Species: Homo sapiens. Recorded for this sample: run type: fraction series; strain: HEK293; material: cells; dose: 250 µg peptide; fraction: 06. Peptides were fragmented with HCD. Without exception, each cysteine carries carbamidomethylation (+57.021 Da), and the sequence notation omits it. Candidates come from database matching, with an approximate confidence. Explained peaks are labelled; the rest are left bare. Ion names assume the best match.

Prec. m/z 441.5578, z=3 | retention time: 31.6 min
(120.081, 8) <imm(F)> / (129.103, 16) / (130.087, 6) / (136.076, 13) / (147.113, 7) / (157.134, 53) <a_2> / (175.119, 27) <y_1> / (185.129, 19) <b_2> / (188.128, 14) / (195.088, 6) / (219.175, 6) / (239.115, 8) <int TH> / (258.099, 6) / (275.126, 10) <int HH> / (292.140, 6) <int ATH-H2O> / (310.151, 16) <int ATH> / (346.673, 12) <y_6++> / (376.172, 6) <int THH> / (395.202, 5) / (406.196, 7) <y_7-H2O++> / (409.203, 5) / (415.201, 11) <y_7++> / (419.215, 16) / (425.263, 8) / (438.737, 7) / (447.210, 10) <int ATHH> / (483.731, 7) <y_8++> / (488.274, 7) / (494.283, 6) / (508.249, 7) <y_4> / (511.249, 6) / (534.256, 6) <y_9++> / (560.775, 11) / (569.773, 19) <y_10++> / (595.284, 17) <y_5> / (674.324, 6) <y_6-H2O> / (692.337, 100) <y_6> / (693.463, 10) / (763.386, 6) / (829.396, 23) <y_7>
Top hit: ALATHHPSAFDR
Estimated confidence: 0.99
Modified residues: none | Precursor mass error: -0.9 ppm | Measured neutral mass: 1321.652 Da | Order taken from the database: A1-L2, A9-D11